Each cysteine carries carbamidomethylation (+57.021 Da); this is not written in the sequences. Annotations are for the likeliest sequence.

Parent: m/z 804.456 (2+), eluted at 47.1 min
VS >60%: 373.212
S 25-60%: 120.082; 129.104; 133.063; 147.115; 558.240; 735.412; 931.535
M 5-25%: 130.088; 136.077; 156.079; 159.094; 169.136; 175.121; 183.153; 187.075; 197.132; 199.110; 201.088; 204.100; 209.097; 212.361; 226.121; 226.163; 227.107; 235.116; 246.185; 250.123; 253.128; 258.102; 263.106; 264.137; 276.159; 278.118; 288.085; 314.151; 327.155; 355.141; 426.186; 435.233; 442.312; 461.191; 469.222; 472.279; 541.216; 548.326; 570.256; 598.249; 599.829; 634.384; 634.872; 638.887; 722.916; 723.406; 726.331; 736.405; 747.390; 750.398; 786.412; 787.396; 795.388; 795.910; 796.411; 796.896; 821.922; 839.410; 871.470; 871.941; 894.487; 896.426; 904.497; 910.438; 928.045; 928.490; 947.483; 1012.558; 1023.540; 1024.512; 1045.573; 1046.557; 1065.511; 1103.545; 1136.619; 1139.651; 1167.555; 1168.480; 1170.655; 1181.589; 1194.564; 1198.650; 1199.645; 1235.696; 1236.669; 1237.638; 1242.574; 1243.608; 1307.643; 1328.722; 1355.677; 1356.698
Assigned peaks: 147.115 = y1 +K; 276.159 = y2 +E; 373.212 = y3 +P; 472.279 = y4 +V; 1139.651 = y10; 722.916 = y13++ +PAH; 469.222 = b4; 726.331 = b6 +EQ; 839.410 = b7 +I; 910.438 = b8 +A; 1023.540 = b9 +L; 1136.619 = b10 +L; 1235.696 = b11 +V; 129.104 = y1-H2O; 130.088 = y1-NH3; 314.151 = b3-H2O; 136.077 = Imm-Y
Candidate: YPAHEQIALLVPEK, confident, 99%
Modifications: none
Elemental formula: C75H118N18O21
Monoisotopic mass: 1606.8719 Da
Bonds covered: 10 of 13
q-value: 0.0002
Neutral mass: 1606.897 Da
Residues whose order the peaks leave open: P2-H4, E5-Q6

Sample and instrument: Source organism: Homo sapiens. The sample: strain: HK-2; material: cells. The digestion used trypsin. Instrument: Q Exactive (fragmentation by HCD).